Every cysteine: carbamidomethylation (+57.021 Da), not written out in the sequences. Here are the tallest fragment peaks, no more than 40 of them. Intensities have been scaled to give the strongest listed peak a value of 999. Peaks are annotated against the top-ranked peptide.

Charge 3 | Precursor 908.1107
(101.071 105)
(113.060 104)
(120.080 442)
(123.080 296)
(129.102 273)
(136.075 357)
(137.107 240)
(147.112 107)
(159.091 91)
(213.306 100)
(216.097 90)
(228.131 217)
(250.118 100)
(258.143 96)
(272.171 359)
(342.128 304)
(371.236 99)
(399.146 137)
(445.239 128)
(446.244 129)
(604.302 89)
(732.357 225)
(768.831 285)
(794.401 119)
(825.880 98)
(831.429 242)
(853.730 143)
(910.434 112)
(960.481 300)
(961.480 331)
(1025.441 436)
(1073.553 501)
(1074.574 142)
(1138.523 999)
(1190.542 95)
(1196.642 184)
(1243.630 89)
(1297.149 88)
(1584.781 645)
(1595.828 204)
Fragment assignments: imm Q at 101.071, imm F at 120.080, y1-H2O at 129.102, imm Y at 136.075, y1 at 147.112, b2 at 228.131, int(PED) at 342.128, int(PEDG) at 399.146, y4 at 604.302, y5 at 732.357, b14^2 at 768.831, y6 at 831.429, b8 at 910.434, y7 at 960.481, y7+i at 961.480, b9 at 1025.441, y8 at 1073.553, b10 at 1138.523, y13 at 1584.781
Top candidate: VQNAVHCTDLPEDGLLEVQYFFK [very likely]
Modifications: only the fixed ones; Formula: C123H184N30O38S; Calculated mass: 2721.3109 Da; Explained intensity: 67%; From protein: Nucleoside diphosphate kinase homolog 7 (Nme7, Q9QXL8); Position in protein: 369-391; Protein's organism: Mus musculus; Precursor neutral mass: 2721.310 Da; Residues the ladder does not order: V1-Q2, N3-T8, P11-G14, Y20-F22

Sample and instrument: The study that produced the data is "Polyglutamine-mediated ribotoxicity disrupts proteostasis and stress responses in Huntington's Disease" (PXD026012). Species in the dataset: Homo sapiens and Mus musculus. Polysome or detergent-resistant aggregate proteins precipitated with methanol-chloroform, reduced, alkylated and trypsin digested in urea. Peptides were separated by nanoLC on a C18 EASY-Spray column and analysed by data-dependent MS/MS on a Q Exactive Plus or Orbitrap Elite. Conditions of this sample: method: HCD, Orbitrap MS/MS peak list (MaxQuant). Protease used: trypsin. Fragment m/z values are singly charged equivalents where a charge could be assigned, and as recorded otherwise.